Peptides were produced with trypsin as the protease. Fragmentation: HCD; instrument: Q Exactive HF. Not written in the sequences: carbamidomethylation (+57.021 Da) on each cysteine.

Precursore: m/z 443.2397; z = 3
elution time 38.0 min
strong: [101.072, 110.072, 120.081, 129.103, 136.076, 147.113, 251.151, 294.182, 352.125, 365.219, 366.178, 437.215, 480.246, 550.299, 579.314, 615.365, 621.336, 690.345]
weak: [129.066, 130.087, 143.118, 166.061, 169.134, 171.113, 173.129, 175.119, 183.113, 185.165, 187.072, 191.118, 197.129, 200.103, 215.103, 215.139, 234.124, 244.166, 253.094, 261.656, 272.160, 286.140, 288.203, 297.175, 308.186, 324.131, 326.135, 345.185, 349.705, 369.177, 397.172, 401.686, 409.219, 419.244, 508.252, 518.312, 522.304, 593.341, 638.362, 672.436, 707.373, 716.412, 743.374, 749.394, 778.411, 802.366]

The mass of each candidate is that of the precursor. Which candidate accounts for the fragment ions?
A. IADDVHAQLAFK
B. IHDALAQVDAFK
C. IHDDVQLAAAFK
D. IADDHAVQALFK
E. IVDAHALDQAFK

IHDALAQVDAFK, choice B.

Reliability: confident, 99%
Peak identities:
immonium Q	101.072
immonium H	110.072
immonium F	120.081
y1-H2O	129.103
y1-NH3	130.087
y1	147.113
y3++	183.113
int(DA)	187.072
int(AQ)	200.103
int(VD)	215.103
b2	251.151
int(HD)	253.094
int(VDA)	286.140
y2	294.182
int(HDA)	324.131
y6-H2O++	345.185
y3	365.219
b3	366.178
a4	409.219
b4	437.215
y4	480.246
a5	522.304
b5	550.299
y5	579.314
a6	593.341
b6	621.336
y6-NH3	690.345
y6	707.373
b7	749.394
y7	778.411